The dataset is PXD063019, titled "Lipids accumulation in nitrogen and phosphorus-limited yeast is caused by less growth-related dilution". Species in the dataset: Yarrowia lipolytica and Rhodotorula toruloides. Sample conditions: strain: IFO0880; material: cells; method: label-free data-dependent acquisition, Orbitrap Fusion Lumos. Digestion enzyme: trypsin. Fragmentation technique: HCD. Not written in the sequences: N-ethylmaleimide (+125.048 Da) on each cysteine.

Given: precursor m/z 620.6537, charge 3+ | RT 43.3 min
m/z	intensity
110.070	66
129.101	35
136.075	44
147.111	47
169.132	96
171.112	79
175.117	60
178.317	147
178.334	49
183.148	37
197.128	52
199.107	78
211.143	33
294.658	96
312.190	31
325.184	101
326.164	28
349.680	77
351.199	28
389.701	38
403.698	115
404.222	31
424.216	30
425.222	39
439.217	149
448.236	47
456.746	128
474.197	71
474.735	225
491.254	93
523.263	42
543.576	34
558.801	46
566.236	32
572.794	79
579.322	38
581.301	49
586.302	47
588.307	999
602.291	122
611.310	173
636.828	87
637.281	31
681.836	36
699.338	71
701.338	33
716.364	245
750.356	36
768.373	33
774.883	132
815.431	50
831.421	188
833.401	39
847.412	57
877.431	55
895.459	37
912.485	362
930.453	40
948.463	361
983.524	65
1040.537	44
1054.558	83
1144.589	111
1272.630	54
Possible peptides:
- TPLWNGHAAPVQPSGATR [0.99]
Modifications: none; Theoretical neutral mass: 1858.9438 Da; Precursor error: -2.4 ppm; Explained intensity: 77%; Bonds covered: 12 of 17; Protein's organism: Rhodotorula toruloides; Precursor neutral mass: 1858.939 Da
Peak labels:
H immonium	110.070
int. PV-28	169.132
a2	171.112
y1	175.117
int. PL-28	183.148
int. PV	197.128
b2	199.107
int. PL	211.143
y6^2+	294.658
b3	312.190
int. PVQ	325.184
y7-18^2+	349.680
b7^2+	403.698
y4	404.222
b8^2+	439.217
y9-17^2+	448.236
y9^2+	456.746
b9^2+	474.735
y5	491.254
b10^2+	523.263
b11^2+	572.794
y6	588.307
b12^2+	636.828
y14^2+	681.836
y7-17	699.338
y7	716.364
y15^2+	774.883
y8	815.431
y16^2+	831.421
b8	877.431
y9-17	895.459
y9	912.485
b9-18	930.453
b9	948.463
y10	983.524
y11	1054.558
b11	1144.589
b12	1272.630